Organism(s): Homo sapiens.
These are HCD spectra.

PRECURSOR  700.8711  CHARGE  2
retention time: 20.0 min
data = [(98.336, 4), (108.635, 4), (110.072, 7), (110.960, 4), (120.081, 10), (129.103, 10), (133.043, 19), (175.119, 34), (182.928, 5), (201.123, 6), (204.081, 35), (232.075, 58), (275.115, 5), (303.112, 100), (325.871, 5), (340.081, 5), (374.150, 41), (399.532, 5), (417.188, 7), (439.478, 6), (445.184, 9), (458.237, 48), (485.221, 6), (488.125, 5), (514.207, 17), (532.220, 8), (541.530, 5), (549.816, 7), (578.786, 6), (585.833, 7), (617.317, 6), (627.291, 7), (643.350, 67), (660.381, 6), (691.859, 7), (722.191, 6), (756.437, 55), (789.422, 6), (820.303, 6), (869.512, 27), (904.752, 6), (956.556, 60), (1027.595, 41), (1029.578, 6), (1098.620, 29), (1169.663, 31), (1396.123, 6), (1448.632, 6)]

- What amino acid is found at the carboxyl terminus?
  R (arginine).

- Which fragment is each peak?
  y(1) +R (175.119), y(4) +PAD (458.237), y(6) +GK (643.350), y(7) +L (756.437), y(8) +I (869.512), y(9) +S (956.556), y(10) +A (1027.595), y(11) +A (1098.620), y(11)^2 (549.816), y(12) +A (1169.663), b(2) +C[Carbamidomethyl]A (232.075), b(3) +A (303.112), b(4) +A (374.150), b(5) +A (445.184), b(6) +S (532.220), b(6)-H2O (514.207), b(7)-H2O (627.291), a(1) (133.043), a(2) (204.081), a(3) (275.115), prec-H2O^2 (691.859), int. SI (201.123)

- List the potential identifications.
  C[Carbamidomethyl]AAAASILGKPADR - 99%

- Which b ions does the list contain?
  b2, b3, b4, b5 and b6.